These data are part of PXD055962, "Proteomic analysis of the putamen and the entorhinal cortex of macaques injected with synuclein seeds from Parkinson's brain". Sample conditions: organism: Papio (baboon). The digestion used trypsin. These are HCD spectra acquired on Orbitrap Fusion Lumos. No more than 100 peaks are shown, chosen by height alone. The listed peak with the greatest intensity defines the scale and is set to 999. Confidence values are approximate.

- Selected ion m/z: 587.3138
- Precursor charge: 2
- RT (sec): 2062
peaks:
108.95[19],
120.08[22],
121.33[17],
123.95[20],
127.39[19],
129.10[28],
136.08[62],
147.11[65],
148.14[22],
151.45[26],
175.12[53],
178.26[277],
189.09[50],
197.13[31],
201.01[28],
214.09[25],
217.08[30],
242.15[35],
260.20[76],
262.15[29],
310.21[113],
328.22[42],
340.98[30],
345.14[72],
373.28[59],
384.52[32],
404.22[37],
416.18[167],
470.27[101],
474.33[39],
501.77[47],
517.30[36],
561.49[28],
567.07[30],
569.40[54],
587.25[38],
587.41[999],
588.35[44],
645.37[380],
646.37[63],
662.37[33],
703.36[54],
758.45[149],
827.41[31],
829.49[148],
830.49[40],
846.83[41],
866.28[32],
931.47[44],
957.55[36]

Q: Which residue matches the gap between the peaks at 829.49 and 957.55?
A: Difference 128.06, in line with glutamine (Q) (residue mass 128.06).

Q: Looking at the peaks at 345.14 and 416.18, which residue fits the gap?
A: gap=71.04; residue=alanine (A); residue mass=71.04

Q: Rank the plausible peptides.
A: SEQAIGAIAASR
Confidence: confident

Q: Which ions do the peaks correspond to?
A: 175.12 y1+ | 262.15 y2+ | 404.22 y4+ | 517.30 y5+ | 645.37 y7+ | 758.45 y8+ | 829.49 y9+ | 957.55 y10+ | 217.08 b2+ | 345.14 b3+ | 416.18 b4+ | 470.27 y10-H2O++ | 189.09 a2+ | 242.15 internal AIG | 646.37 y7+ 13C | 830.49 y9+ 13C

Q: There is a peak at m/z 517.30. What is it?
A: The identity of the m/z 517.30 peak is y5+: the last 5 residues (IAASR), charge 1+.

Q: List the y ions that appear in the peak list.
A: y1, y2, y4, y5, y7, y8, y9 and y10.

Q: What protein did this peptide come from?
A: Plexin-C1 (PLXNC1, A0A096MUA0, Papio anubis), residues 42 to 53.

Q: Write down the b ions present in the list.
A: b2, b3 and b4.